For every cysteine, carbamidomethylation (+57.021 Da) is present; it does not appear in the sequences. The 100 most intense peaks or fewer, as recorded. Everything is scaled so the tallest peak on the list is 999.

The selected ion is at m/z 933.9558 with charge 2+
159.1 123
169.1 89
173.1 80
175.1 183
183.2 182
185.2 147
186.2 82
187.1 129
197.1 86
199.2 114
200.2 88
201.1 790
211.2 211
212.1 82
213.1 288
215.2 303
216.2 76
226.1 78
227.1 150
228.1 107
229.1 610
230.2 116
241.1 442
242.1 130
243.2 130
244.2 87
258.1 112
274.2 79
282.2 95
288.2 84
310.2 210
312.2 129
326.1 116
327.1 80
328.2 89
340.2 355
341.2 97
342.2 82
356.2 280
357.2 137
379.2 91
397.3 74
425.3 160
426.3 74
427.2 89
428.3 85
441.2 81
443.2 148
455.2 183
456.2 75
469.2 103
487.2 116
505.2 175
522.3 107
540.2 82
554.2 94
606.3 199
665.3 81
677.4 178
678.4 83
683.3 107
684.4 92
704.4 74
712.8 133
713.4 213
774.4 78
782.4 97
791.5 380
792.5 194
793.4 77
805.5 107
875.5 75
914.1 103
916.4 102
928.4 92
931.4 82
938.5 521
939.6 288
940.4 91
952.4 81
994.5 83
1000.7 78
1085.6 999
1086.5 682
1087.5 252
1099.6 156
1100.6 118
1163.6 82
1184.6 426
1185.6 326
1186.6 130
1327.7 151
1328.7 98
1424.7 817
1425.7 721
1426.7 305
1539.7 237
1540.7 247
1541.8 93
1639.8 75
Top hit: EVVDPE(me)VFFNATGCLR
ID confidence: fairly confident
Monoisotopic mass: 1865.8982 Da | Precursor error: -0.6 ppm | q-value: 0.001 | From protein: Plakophilin-1 (PKP1, Q13835) | Location: 396-411 | Residues the ladder does not order: E1-V2, G13-C14
Peak labels:
y_1	175.1
a_2	201.1
b_2-H2O	211.2
b_2	229.1
y_2	288.2
b_3-H2O	310.2
b_3	328.2
b_4-H2O	425.3
b_4	443.2
y_4-H2O	487.2
y_4	505.2
b_5-H2O	522.3
b_5	540.2
y_5	606.3
b_6-H2O	665.3
y_6	677.4
y_6+i	678.4
b_6	683.3
y_7-NH3	774.4
b_7	782.4
y_7	791.5
y_7+i	792.5
y_8	938.5
y_8+i	939.6
y_9	1085.6
y_9+i	1086.5
y_10	1184.6
y_10+i	1185.6
y_11	1327.7
y_11+i	1328.7
y_12	1424.7
y_12+i	1425.7
y_13	1539.7
y_13+i	1540.7

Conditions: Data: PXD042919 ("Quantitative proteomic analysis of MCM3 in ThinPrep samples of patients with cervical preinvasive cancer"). Sample: Homo sapiens. Pilot clinical proteomics study testing whether proteins measured in residual ThinPrep cervical cytology samples (notably MCM3 and EVPL) can discriminate women with no lesion (NILM), ASC-US and low-grade lesion or worse (≥LSIL). These runs are the label-free DDA shotgun analyses of individual patient ThinPrep samples, measured in monthly batches on two Orbitrap instruments; targeted PRM was used for quantification. Recorded for this sample: material: cervical cytology cells (ThinPrep liquid-based sample); method: Orbitrap Fusion Lumos, DDA. Digestion: trypsin. Fragment m/z values are accurate only to about 0.5.